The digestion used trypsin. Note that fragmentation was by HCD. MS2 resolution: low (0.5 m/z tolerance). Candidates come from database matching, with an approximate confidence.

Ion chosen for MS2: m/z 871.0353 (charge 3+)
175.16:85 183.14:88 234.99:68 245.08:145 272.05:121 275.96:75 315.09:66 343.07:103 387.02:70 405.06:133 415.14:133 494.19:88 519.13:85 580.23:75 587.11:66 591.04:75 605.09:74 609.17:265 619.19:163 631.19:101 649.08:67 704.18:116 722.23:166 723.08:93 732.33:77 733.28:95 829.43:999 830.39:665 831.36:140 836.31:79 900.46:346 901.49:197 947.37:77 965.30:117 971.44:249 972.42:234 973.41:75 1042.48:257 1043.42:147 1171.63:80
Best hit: M[Oxidation]SC[Carbamidomethyl]VDINEC[Carbamidomethyl]DEAEAAAPLC[Carbamidomethyl]VNAR
Reliability: 99%
Modified residues: oxidation on M1, carbamidomethylation on C3, carbamidomethylation on C9 and carbamidomethylation on C19 | Monoisotopic mass: 2610.0819 Da | Mass error: +0.8 ppm | Cleavages seen: 14 of 22 | Precursor neutral mass: 2610.084 Da
Fragment matches: 175.16 [y1]; 234.99 [b2]; 343.07 [y3-17]; 415.14 [y7^2+]; 494.19 [b4]; 591.04 [b5-18]; 609.17 [b5]; 619.19 [y5]; 704.18 [b6-18]; 722.23 [b6]; 723.08 [b6 13C]; 732.33 [y6]; 829.43 [y7]; 830.39 [y7 13C]; 836.31 [b7]; 900.46 [y8]; 901.49 [y8 13C]; 947.37 [b8-18]; 965.30 [b8]; 971.44 [y9]; 1042.48 [y10]; 1043.42 [y10 13C]; 1171.63 [y11]